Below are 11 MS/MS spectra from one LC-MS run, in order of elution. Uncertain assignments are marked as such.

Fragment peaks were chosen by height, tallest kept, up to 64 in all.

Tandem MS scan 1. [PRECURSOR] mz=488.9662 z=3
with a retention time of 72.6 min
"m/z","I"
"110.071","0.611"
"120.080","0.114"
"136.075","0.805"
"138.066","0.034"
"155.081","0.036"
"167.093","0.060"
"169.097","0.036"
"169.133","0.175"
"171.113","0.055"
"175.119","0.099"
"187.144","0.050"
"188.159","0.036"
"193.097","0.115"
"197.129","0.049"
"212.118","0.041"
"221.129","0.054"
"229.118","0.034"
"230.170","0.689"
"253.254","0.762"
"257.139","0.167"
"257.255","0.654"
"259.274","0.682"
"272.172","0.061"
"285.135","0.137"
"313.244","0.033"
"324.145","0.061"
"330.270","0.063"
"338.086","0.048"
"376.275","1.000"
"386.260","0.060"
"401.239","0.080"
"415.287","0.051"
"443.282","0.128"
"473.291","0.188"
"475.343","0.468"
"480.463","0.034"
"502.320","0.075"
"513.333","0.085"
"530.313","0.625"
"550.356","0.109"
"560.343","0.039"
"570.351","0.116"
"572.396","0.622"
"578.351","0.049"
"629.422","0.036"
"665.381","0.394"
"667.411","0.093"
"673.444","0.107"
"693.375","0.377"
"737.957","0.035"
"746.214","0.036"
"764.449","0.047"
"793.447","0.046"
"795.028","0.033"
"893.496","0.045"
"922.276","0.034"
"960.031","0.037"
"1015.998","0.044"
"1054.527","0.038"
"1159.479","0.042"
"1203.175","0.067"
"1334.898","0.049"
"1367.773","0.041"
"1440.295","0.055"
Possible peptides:
- DK(tmt)GYVTPVK(tmt), 0.99
Residues whose order the peaks leave open: D1-K2
Marked peaks:
376.275	y1
136.075	imm. Y
230.170	tag ion
530.313	b3
572.396	y3
475.343	y2
665.381	a4
693.375	b4
473.291	b2
673.444	y4
502.320	a3
578.351	int K(tmt)GY
893.496	b6

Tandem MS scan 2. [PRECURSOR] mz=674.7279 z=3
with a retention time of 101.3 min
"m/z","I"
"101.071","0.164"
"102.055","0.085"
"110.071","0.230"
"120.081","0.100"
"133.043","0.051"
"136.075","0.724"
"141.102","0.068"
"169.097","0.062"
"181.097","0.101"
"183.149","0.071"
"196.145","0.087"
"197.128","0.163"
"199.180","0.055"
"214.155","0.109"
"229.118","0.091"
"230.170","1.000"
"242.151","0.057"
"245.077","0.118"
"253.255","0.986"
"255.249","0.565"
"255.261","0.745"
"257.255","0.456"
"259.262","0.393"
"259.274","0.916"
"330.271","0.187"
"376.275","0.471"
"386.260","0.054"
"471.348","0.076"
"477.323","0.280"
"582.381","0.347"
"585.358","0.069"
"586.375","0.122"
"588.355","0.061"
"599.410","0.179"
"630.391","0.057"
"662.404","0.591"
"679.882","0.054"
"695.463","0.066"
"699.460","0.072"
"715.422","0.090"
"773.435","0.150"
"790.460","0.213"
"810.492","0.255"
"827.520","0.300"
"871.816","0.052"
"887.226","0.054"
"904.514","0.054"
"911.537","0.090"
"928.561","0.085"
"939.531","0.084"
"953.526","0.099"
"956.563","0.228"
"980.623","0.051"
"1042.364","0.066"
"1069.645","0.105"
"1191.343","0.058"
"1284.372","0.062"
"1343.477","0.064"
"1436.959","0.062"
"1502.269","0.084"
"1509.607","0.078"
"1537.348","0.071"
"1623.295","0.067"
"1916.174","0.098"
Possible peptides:
- QLK(tmt)LDEIYQGQTK(tmt), 0.99
Residues whose order the peaks leave open: Q1-L2, L4-D5, G10-Q11
Marked peaks:
230.170	tag ion
136.075	imm. Y
662.404	y4
376.275	y1
582.381	b3-NH3
827.520	b5
477.323	y2
810.492	b5-NH3
956.563	b6
790.460	y5
599.410	b3
101.071	a1
773.435	b11^2+
586.375	int K(tmt)LD
214.155	a2
1069.645	b7
953.526	y6
715.422	int K(tmt)LDE
928.561	a6
102.055	imm. E
939.531	b6-NH3
699.460	int LK(tmt)LD
695.463	b4-NH3
588.355	y3-NH3
242.151	b2

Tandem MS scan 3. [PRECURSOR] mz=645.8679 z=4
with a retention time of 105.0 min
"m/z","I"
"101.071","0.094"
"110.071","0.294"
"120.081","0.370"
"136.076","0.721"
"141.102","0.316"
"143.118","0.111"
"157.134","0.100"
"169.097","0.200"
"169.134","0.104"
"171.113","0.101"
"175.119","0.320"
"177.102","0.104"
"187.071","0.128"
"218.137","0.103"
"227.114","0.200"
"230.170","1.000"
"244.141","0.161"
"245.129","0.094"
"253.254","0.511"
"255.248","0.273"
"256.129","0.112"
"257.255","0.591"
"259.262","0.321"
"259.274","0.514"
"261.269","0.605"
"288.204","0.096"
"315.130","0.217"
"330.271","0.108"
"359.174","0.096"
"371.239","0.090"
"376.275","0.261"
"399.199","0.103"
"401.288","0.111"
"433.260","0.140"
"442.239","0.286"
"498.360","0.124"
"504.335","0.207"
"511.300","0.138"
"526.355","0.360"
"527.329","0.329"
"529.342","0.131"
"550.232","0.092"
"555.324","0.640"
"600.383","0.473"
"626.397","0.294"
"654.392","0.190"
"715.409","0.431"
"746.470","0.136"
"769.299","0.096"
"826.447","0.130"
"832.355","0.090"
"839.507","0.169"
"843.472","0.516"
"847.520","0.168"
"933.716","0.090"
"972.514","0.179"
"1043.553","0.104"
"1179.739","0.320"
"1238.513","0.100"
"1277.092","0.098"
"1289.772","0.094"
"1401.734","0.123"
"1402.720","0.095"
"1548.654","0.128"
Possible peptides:
- SRPTIVPAK(tmt)PFNAEQDAQILR, 0.99
Residues whose order the peaks leave open: S1-R2, P3-T4, P7-K9, P10-N12
Marked peaks:
230.170	tag ion
555.324	b5
843.472	y7
600.383	y5
715.409	y6
120.081	imm. F
526.355	int PAK(tmt)
527.329	a5
1179.739	b9
175.119	y1
626.397	a6
442.239	b4
315.130	int NAE
227.114	b2-NH3
654.392	b6
972.514	y8
244.141	b2
529.342	y4
826.447	y7-NH3
1401.734	y12
401.288	y3
1043.553	y9
288.204	y2
359.174	int PFN
101.071	imm. Q

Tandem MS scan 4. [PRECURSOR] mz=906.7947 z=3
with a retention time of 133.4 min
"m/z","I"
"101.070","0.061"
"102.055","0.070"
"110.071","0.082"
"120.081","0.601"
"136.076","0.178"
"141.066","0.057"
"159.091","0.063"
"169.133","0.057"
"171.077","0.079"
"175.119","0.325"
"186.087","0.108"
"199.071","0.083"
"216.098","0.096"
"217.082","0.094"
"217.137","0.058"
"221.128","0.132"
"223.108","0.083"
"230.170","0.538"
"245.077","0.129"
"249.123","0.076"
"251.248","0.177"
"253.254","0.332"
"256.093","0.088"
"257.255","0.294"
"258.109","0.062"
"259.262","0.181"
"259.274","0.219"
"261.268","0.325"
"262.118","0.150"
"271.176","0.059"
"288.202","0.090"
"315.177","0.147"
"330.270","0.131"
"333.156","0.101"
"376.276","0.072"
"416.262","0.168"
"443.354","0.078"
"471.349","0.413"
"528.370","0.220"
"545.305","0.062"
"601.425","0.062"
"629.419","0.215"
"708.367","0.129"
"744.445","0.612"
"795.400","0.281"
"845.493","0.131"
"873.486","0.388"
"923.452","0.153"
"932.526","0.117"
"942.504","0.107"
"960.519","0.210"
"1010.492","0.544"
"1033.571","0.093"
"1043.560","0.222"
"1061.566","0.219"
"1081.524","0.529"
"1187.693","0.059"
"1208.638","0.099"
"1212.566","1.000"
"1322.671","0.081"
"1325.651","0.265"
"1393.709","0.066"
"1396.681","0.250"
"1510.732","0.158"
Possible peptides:
- K(tmt)LGTDESTFNAIMASQSYEQLR, 0.99
Residues whose order the peaks leave open: K1-L2
Marked peaks:
1212.566	y10
744.445	b5
120.081	imm. F
1010.492	y8
230.170	tag ion
1081.524	y9
471.349	b2
873.486	b6
175.119	y1
795.400	y6
1325.651	y11
1396.681	y12
1043.560	b8-H2O
528.370	b3
1061.566	b8
629.419	b4
960.519	b7
136.076	imm. Y
416.262	y3
1510.732	y13
923.452	y7
262.118	int FN
221.128	int TF-CO
845.493	a6
330.270	a1
245.077	int DE
708.367	y5
932.526	a7
186.087	int NA
942.504	b7-H2O
333.156	int FNA
1208.638	b9
216.098	int SQ
217.082	int TD
1033.571	a8
288.202	y2
199.071	int TD-H2O
1322.671	b10
443.354	a2
249.123	int TF
102.055	imm. E
1393.709	b11
545.305	y4
601.425	a4
258.109	int EQ
101.070	imm. Q
271.176	y2-NH3

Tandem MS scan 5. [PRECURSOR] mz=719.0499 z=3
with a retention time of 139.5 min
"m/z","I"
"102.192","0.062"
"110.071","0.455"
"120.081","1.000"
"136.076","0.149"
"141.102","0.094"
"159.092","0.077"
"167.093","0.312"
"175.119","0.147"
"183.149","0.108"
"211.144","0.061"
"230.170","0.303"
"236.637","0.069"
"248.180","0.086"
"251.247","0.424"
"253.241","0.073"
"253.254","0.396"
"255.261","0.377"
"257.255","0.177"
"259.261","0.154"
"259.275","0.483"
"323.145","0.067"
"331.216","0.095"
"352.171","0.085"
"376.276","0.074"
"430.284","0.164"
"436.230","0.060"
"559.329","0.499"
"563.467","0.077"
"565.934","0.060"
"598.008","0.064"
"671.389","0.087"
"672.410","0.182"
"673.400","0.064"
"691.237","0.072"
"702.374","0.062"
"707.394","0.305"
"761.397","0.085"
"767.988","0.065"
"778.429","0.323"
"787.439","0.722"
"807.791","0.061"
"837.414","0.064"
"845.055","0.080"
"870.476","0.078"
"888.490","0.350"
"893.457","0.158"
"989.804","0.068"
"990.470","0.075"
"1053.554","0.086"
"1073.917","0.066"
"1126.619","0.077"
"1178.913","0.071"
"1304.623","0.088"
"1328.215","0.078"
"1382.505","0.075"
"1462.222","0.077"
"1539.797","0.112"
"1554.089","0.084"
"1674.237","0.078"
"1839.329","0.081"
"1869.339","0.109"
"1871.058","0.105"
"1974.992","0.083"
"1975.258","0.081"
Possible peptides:
- (tmt)-TVELDTFLNDAPIQH(cam)R, 0.75
- other, 0.25
Marked peaks:
120.081	imm. F
787.439	b5
559.329	b3
110.071	imm. H
888.490	b6
778.429	y6
707.394	y5
230.170	tag ion
672.410	b4
430.284	b2
893.457	y7
175.119	y1
183.149	int PI-CO
331.216	b1
352.171	y2-NH3
761.397	y6-NH3
870.476	b6-H2O
990.470	y8-NH3
323.145	int QH(cam)
211.144	int PI
436.230	int IQH(cam)

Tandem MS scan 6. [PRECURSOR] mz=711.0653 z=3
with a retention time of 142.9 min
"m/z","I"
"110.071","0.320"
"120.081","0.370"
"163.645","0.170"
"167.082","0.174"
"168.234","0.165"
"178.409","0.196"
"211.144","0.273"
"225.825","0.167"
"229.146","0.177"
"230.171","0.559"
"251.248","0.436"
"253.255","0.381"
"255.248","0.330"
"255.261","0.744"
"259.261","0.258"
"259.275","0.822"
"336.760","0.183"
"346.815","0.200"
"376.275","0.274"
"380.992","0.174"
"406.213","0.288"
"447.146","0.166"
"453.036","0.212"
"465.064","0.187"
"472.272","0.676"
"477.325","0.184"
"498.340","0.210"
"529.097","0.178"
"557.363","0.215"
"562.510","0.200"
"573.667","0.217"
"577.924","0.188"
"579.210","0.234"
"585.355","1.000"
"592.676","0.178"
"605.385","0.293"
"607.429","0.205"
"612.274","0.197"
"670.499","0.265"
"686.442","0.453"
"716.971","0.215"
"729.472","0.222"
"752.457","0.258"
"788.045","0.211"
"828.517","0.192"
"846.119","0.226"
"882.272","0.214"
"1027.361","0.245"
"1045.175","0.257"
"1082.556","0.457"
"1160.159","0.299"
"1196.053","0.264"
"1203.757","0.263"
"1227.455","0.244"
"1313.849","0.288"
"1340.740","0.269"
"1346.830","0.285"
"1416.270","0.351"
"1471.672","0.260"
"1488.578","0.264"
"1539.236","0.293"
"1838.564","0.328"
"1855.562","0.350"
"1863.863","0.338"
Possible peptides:
- (tmt)-NQLPLN(deam)GDPSLFQTK(tmt), 0.45
- other, 0.55
Marked peaks:
585.355	b3
472.272	b2
230.171	tag ion
1082.556	b8
120.081	imm. F
605.385	y3
376.275	y1
752.457	y4
557.363	a3
477.325	y2

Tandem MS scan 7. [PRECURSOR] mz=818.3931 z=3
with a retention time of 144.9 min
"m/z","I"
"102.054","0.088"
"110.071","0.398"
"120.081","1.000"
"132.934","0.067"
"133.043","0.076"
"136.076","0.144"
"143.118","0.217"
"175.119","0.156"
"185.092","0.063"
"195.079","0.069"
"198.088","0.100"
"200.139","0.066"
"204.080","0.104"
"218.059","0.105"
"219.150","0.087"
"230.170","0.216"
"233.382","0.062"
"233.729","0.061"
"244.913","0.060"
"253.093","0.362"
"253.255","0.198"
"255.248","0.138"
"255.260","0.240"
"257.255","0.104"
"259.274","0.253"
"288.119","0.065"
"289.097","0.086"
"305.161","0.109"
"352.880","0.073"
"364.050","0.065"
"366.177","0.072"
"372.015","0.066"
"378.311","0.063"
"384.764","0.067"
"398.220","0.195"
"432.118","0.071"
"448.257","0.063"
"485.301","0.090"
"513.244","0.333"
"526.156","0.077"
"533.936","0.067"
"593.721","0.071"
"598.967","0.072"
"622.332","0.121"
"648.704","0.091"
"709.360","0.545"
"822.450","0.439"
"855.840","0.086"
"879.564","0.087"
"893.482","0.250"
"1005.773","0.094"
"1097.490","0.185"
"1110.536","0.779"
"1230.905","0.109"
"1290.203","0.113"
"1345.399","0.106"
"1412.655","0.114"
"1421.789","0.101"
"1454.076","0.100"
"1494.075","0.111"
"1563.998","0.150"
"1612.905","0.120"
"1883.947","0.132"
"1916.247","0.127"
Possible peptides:
- FLHDPEATEGFVGC(cam)ALSSNVFR, 0.90
Residues whose order the peaks leave open: F1-H3, P5-G10, F11-V12, G13-C14, S18-F21
Marked peaks:
120.081	imm. F
1110.536	y10
709.360	y6
822.450	y7
110.071	imm. H
253.093	int HD
513.244	b4
893.482	y8
398.220	b3
1097.490	b10
175.119	y1
622.332	y5
305.161	y2-NH3
218.059	int GC(cam)
102.054	imm. E
289.097	int GC(cam)A
133.043	imm. C(cam)
366.177	int LHD
288.119	int TEG

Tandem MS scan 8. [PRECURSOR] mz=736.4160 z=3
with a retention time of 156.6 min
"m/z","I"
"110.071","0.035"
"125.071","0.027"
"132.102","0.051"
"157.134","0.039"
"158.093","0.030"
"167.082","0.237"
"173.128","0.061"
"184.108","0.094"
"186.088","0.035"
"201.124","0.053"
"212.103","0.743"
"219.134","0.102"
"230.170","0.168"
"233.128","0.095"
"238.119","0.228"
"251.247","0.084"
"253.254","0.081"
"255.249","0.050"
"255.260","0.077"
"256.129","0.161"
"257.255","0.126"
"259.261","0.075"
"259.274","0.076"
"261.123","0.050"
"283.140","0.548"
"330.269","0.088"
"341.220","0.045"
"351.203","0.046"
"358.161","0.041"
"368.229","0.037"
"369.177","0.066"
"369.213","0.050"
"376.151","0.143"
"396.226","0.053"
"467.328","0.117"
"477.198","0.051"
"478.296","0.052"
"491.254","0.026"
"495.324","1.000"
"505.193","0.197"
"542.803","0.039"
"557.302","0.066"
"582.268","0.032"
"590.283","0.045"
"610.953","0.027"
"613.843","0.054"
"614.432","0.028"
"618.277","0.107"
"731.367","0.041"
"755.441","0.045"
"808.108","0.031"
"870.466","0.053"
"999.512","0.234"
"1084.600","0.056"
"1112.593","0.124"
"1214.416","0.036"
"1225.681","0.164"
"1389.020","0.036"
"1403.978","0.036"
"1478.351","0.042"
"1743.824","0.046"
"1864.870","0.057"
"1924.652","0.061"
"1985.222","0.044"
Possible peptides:
- K(tmt)HPYDELLPSAIPNAISI, 0.55
- (tmt)-KHPYDELLPSAIPNAISI, 0.35
Marked peaks for the leading candidate:
495.324	b2
283.140	int PNA
999.512	b6
238.119	int PSA-H2O
505.193	int PYDE
230.170	tag ion
1225.681	b8
256.129	int PSA
376.151	int PYD
1112.593	b7
467.328	a2
618.277	int PYDEL
219.134	y2
330.269	a1
1084.600	a7
201.124	y2-H2O
870.466	b5
396.226	int AIPN
478.296	b2-NH3
132.102	y1
369.213	int LPSA
755.441	b4
731.367	int PYDELL
358.161	int DEL
110.071	imm. H
491.254	b6-H2O^2+

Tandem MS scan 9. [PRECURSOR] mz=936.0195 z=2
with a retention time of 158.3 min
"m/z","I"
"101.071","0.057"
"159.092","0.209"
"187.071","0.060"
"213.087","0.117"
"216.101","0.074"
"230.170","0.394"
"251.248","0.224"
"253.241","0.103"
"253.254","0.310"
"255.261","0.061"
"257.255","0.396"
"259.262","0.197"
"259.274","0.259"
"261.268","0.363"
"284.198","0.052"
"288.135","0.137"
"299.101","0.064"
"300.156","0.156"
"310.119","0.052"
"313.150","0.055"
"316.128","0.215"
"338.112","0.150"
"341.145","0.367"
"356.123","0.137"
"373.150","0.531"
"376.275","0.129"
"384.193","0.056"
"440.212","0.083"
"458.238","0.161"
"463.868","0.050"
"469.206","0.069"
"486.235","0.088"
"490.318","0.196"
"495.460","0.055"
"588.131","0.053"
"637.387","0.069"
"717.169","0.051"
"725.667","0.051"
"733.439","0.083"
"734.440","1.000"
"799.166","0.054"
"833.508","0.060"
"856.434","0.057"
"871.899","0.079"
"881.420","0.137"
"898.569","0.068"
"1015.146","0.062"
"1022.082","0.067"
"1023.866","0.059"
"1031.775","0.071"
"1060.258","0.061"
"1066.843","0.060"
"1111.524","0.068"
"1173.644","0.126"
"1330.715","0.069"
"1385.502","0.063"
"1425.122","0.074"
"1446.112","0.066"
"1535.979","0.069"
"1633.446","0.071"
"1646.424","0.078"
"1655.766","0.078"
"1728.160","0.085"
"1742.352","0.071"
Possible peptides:
- WEGLIVPDQVPFNK(tmt), 0.99
Residues whose order the peaks leave open: W1-E2, I5-V6, P7-Q9
Marked peaks:
734.440	y4
373.150	b3
230.170	tag ion
341.145	int PDQ
316.128	b2
159.092	imm. W
490.318	y2
458.238	a4
300.156	int EGL
288.135	a2
376.275	y1
1173.644	y8
486.235	b4
440.212	int VPDQ
637.387	y3
833.508	y5
101.071	imm. Q
284.198	int GLI

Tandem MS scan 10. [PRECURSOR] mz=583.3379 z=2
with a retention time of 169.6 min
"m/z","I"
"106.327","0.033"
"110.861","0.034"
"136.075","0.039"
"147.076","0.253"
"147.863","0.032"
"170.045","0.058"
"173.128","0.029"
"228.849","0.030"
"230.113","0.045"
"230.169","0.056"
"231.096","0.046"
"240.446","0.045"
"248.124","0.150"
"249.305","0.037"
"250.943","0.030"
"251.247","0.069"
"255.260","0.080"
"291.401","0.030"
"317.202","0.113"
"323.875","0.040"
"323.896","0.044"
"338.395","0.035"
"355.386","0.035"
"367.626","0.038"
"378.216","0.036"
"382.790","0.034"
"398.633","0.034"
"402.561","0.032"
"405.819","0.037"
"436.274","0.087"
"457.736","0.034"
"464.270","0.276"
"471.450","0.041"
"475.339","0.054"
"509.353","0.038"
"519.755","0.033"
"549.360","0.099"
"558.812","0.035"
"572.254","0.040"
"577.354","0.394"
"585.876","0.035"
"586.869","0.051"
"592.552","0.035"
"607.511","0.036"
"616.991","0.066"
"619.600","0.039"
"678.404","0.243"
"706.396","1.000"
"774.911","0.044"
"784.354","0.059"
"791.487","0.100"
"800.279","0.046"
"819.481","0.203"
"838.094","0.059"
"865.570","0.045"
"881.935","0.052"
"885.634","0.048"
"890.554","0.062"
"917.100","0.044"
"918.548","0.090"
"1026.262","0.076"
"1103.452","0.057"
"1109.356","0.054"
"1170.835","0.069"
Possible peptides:
- (tmt)-SFLEIVTQ, 0.99
Termini: one end was not made by the enzyme | Residues whose order the peaks leave open: none
Marked peaks:
706.396	b4
577.354	b3
464.270	b2
147.076	y1
678.404	a4
819.481	b5
248.124	y2
317.202	b1
791.487	a5
549.360	a3
918.548	b6
436.274	a2
890.554	a6
230.169	tag ion
231.096	y2-NH3
230.113	y2-H2O

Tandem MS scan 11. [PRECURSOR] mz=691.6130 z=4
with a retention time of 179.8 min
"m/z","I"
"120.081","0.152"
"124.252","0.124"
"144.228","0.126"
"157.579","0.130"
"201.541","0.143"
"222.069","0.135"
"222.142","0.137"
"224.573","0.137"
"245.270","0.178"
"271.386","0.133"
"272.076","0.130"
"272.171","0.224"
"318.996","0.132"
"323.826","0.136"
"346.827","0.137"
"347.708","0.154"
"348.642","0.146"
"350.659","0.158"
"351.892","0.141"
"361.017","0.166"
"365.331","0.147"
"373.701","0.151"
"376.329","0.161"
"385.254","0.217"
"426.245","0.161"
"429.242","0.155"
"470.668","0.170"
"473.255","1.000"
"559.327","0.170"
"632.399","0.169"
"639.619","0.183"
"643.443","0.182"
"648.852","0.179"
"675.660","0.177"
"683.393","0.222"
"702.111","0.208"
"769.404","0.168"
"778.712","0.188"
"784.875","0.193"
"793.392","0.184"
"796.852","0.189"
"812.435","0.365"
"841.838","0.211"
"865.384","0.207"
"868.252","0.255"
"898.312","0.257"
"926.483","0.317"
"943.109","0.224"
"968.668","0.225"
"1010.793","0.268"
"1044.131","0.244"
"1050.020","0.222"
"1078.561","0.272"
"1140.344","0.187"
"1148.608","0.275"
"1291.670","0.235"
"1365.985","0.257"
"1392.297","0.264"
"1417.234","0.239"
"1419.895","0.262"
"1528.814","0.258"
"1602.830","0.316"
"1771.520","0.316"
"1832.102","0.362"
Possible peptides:
- (tmt)-ENPLENLNTAFNVAEQHLDIPR, 0.90
Termini: one end was not made by the enzyme | Residues whose order the peaks leave open: E1-N2, P3-L4, L7-F11, N12-V13, A14-D19, P21-R22
Marked peaks:
473.255	b2
812.435	b5
926.483	b6
1078.561	y9
1291.670	y11
272.171	y2
683.393	b4
385.254	y3
120.081	imm. F

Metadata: Organism of origin: Mytilus galloprovincialis. Mediterranean mussels were challenged with waterborne Vibrio splendidus for 24 hours and hemolymph proteomes were compared with unchallenged controls. Hemocytes and serum were analysed separately, each as a TMT 10-plex of 5 control and 5 infected pools, fractionated into 8 high-pH fractions. Sample details: run type: fraction series; material: hemocytes; tmt mix: 5 control and 5 Vibrio splendidus infected pools; fraction: high pH fraction 5. Peptides were generated by digestion with trypsin. Acquisition was done on LTQ Orbitrap Elite.